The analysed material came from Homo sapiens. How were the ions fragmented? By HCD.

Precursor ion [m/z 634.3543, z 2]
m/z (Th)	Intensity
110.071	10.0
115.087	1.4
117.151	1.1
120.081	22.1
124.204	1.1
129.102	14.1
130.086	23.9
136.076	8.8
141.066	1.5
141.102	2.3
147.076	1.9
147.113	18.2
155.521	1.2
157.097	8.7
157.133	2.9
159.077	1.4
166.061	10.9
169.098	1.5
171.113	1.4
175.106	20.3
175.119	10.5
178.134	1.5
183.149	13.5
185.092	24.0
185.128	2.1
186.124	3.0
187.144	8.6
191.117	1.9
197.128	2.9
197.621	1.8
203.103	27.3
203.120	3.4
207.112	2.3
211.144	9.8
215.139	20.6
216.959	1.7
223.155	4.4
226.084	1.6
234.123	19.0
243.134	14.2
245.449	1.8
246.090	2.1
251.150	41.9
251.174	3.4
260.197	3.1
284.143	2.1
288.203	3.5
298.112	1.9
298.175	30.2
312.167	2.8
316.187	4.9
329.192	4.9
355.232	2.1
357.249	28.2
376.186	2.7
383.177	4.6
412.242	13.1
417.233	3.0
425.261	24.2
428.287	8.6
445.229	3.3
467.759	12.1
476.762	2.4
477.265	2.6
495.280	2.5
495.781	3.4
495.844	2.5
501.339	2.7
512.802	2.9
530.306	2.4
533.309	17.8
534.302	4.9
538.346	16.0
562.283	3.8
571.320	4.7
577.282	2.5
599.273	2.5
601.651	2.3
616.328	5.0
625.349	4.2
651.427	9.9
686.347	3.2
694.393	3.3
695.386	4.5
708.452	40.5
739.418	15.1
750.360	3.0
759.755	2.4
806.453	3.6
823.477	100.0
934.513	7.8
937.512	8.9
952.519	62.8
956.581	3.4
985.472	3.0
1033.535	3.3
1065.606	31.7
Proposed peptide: TTLEN[+0.9840]GLIHLR (0.99)
Molecular formula: C55H94N16O18 | Theoretical neutral mass: 1266.6932 Da | Error: +0.7 ppm | Protein match: DNA polymerase subunit gamma-2 (POLG2, Q9UHN1) | Residues whose order the peaks leave open: none
Identified fragments: y1 +R = 175.119, y2 +L = 288.203, y3 +H = 425.261, y4 +I = 538.346, y5 +L = 651.427, y6 +G = 708.452, y7 +N[+0.9840] = 823.477, y7 2+ = 412.242, y8 +E = 952.519, y8 2+ = 476.762, y9 +L = 1065.606, y9 2+ = 533.309, b2 +TT = 203.103, b3 +L = 316.187, b4 +E = 445.229, y7-NH3 = 806.453, y8-H2O = 934.513, y8-H2O 2+ = 467.759, b2-H2O = 185.092, b3-H2O = 298.175, a2 = 175.106, a4 = 417.233, parent-H2O 2+ = 625.349, internal-GL = 171.113, internal-TL-CO = 187.144, internal-TL-H2O = 197.128, internal-TL = 215.139, internal-IH-CO = 223.155, internal-LE = 243.134, internal-IH = 251.150, imm. H = 110.071, y8 2+ isotope = 477.265